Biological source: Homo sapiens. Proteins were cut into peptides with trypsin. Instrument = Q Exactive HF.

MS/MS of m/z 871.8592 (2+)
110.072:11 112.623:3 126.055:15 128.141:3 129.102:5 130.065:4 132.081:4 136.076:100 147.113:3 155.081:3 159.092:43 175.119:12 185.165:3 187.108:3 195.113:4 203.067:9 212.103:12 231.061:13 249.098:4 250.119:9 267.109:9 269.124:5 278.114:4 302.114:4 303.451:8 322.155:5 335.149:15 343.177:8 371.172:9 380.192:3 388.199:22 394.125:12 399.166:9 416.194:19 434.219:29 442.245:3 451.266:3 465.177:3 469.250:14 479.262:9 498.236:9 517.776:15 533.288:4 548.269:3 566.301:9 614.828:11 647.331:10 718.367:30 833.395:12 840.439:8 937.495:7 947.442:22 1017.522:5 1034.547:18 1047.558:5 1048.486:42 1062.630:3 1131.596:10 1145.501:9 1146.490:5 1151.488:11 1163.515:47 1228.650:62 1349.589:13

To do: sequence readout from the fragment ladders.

The 2+ precursor at m/z 871.8592 corresponds to a neutral mass of 1741.704 Da.

Reading from the C-terminal end, the y series starts at water plus a proton (19.018):
y1 175.119: +156.101 = R
y2 335.149: +160.030 = C(+57.02)
y3 434.219: +99.070 = V
y4 533.288: +99.069 = V
y5 647.331: +114.043 = N
y6 718.367: +71.036 = A
y7 833.395: +115.028 = D
y8 947.442: +114.047 = N
y9 1048.486: +101.044 = T
y10 1163.515: +115.029 = D
y11 1349.589: +186.074 = W
The gap from the last y ion to the whole peptide (MH+) is 393.12, which corresponds to a stretch of undetermined residues

b ladder, starting at 1.007 for a proton, read from the N-terminus:
b2 231.061: +230.054 = tentatively D + D
b3 394.125: +163.064 = Y

That gives (230.054 Da)YWDTNDANVVC[+57.0215]R; these steps do not settle the rest.

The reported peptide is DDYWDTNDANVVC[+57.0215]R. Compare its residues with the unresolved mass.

230.054 = DD (calculated 230.054)
Whole peptide: calculated 1741.700 Da, measured 1741.704.

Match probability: 99%
Matched peaks: {"y1": 175.119, "y2": 335.149, "y3": 434.219, "y4": 533.288, "y5": 647.331, "y6": 718.367, "y7": 833.395, "y8": 947.442, "y9": 1048.486, "y10": 1163.515, "y11": 1349.589, "b2": 231.061, "b3": 394.125, "y10-H2O": 1145.501, "y10-NH3": 1146.490, "a2": 203.067, "WD internal": 302.114, "DYW internal": 465.177, "imm Y": 136.076, "imm W": 159.092}